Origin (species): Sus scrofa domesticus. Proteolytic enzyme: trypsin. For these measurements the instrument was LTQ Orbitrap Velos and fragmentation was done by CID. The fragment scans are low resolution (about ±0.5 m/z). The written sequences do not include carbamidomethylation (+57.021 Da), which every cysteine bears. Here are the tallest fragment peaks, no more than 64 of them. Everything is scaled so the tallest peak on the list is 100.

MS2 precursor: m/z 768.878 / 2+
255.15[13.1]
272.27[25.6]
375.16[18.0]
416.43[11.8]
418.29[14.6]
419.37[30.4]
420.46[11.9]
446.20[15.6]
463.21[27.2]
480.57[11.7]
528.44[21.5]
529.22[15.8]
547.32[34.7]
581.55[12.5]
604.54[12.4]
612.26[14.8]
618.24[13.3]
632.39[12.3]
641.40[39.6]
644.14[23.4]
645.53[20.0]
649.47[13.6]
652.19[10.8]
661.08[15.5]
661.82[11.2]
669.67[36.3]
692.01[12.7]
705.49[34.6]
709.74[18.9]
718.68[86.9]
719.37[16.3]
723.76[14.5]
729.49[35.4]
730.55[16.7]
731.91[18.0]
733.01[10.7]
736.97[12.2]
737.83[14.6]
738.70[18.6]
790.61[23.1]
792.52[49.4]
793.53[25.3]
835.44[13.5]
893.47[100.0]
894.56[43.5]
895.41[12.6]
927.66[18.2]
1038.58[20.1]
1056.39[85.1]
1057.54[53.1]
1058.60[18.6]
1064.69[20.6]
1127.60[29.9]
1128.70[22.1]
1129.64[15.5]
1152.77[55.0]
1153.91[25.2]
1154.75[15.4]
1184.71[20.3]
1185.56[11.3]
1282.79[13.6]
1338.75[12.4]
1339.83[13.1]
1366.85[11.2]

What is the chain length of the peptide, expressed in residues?
Number of residues: 15.

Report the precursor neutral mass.
Result 1535.741 Da; calc: (m/z − 1.00728) × 2.

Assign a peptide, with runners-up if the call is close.
TPGPGAYTSSAQFPR
Match probability: 99%

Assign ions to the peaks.
272.27 is y2, 419.37 is y3, 547.32 is y4, 705.49 is y6, 792.52 is y7, 893.47 is y8, 1056.39 is y9, 1127.60 is y10, 1184.71 is y11, 641.40 is y12++, 1338.75 is y13, 718.68 is y14++, 1038.58 is y9-H2O, 463.21 is b6-H2O, 420.46 is y3 isotope, 793.53 is y7 isotope, 894.56 is y8 isotope, 1057.54 is y9 isotope, 1128.70 is y10 isotope, 1185.56 is y11 isotope

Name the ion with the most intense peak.
The m/z 893.47 peak is y8, meaning the last 8 residues (TSSAQFPR), charge 1+.

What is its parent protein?
Uncharacterized protein C2orf61 homolog (A0A480ERX7), residues 278 to 292 (shared; other genes: 3).

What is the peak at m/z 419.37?
The peak at m/z 419.37 comes from y3, that is, the last 3 residues (FPR), charge 1+.

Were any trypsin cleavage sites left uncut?
No missed sites.